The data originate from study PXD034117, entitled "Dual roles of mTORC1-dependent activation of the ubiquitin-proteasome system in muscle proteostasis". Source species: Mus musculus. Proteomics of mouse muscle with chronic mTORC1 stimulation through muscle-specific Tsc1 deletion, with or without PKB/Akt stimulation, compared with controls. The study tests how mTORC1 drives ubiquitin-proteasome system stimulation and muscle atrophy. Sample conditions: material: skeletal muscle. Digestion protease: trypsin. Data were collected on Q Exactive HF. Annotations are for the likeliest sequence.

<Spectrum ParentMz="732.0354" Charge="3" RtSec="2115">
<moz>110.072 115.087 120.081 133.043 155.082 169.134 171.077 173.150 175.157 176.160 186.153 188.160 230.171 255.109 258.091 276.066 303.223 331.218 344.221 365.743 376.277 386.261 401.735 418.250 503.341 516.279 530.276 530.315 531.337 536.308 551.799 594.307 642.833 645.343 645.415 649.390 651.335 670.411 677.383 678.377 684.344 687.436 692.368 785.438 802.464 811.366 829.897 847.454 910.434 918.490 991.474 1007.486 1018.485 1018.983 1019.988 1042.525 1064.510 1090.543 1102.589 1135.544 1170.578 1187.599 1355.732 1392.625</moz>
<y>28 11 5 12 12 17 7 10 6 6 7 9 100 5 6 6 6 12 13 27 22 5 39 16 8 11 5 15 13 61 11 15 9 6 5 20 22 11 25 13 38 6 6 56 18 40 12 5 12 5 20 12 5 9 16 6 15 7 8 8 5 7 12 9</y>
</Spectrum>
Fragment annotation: {"C(cam) immonium": 133.043, "internal GP": 155.082, "intact tag": 230.171, "internal PC[Carbamidomethyl]": 258.091, "internal C[Carbamidomethyl]D": 276.066, "a1": 303.223, "b1": 331.218, "b4^2": 344.221, "y1": 376.277, "b5^2": 401.735, "b2": 418.250, "a3": 503.341, "b7^2": 530.276, "b3": 531.337, "y2": 536.308, "b9^2": 594.307, "b10^2": 642.833, "y3": 651.335, "b4-NH3": 670.411, "b4": 687.436, "b11^2": 692.368, "b5-NH3": 785.438, "b5": 802.464, "y4": 811.366, "b13^2": 829.897, "y5": 910.434, "y6": 1007.486, "b7-NH3": 1042.525, "y7": 1064.510, "y8": 1135.544, "b9-NH3": 1170.578, "b9": 1187.599, "y10": 1392.625}
Leading candidate: [TMT6plex]-TSIRDPC[Carbamidomethyl]AGPVC[Carbamidomethyl]DC[Carbamidomethyl]K[TMT6plex]
Certainty: almost certain
Formula: C84[13C]8H154N24[15N]2O29S3
Calculated monoisotopic mass: 2193.0746 Da
Bond coverage: 13 of 14
From protein: Voltage-dependent calcium channel subunit alpha-2/delta-1 (Cacna2d1, O08532)
Protein positions: 828-842
Organism: Mus musculus